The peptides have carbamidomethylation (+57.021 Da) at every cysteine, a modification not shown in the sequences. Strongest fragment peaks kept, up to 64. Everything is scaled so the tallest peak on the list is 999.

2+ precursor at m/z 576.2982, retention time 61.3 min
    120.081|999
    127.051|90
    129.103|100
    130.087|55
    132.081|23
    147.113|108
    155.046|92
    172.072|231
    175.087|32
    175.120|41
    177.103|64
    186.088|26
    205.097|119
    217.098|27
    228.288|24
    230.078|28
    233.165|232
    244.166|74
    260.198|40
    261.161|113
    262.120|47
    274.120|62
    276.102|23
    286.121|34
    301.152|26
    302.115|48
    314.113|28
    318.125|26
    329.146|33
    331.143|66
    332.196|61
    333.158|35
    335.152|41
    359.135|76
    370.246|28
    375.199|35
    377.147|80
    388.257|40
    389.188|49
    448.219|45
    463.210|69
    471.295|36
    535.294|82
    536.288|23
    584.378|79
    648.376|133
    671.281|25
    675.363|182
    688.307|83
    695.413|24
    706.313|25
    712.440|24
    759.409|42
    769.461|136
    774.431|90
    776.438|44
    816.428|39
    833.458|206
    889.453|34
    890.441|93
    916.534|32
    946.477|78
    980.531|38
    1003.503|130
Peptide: GNFGQLM(+15.99)QLK
Confidence: 99%
Precursor mass error: +1.2 ppm
Share of listed intensity explained: 55%
Bond coverage: 8 of 9
Neutral mass: 1150.582 Da
Labelled peaks:
- imm. F, 120.081
- b2, 172.072
- y7, 833.458
- y7-CH4SO, 769.461
- y5, 648.376
- y1, 147.113
- y1-H2O, 129.103
- b2-NH3, 155.046
- y4, 535.294
- y5-CH4SO, 584.378
- b4-NH3, 359.135
- y1-NH3, 130.087
- int(QLM(+15.99)), 389.188
- b3-NH3, 302.115
- y6, 776.438
- y6-NH3, 759.409
- y2, 260.198
- y3, 388.257
- y7-NH3, 816.428
- y8, 980.531
- y4-CH4SO, 471.295
- int(FGQ), 333.158
- y8-CH4SO, 916.534
- y3-H2O, 370.246
- int(GQ), 186.088
- y6-CH4SO, 712.440
- int(M(+15.99)Q), 276.102
Likely also present: FGGDVVLQCR (2+), giving y1 175.120, b2 205.097, b3 262.120, y2 335.152, b4 377.147, y3 463.210, y5 675.363, y6 774.431, y7 889.453, y8 946.477, y9 1003.503

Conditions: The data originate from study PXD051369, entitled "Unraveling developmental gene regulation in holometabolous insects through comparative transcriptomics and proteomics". Sample organism: Bombyx mori. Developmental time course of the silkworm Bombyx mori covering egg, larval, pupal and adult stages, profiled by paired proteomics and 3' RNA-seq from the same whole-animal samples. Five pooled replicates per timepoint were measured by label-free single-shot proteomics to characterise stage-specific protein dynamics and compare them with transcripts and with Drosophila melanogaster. The sample: material: whole animal; time: pupa, day 3 post-pupation; stage: pupa. The digest was prepared with trypsin. For these measurements the instrument was Orbitrap Exploris 480 and fragmentation was done by HCD.